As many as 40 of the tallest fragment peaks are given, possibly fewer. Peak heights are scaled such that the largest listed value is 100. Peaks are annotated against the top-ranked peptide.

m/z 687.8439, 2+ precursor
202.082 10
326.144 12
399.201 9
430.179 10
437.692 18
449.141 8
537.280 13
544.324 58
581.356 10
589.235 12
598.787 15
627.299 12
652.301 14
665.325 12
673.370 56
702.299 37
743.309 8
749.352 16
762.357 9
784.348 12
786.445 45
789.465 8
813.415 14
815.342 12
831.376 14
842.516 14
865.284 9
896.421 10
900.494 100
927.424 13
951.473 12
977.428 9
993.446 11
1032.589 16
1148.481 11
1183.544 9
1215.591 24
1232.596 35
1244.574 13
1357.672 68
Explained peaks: 544.324 = y4 | 673.370 = y5 +E | 786.445 = y6 +L | 900.494 = y7 +N | 1232.596 = y10 +SNM | 589.235 = b6 | 831.376 = b8 +LE | 1215.591 = y10-NH3 | 326.144 = b4-H2O | 927.424 = b9-NH3 | 1183.544 = b11-NH3 | 202.082 = int(SN)
Interpretation: AASNMNLEIQQR
Match confidence: fairly high, 90%
Mods: none
Calculated mass: 1373.6721 Da
Precursor mass error: +0.8 ppm
Explained intensity: 49%
Backbone bonds with an ion: 5 of 11
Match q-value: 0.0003
Neutral mass: 1373.673 Da
Stretches of unproven order: S3-M5, I9-R12

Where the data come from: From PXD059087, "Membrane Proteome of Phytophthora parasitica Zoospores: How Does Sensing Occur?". Derived from Phytophthora nicotianae. Cleavage enzyme: trypsin. The peptides were measured on timsTOF Pro.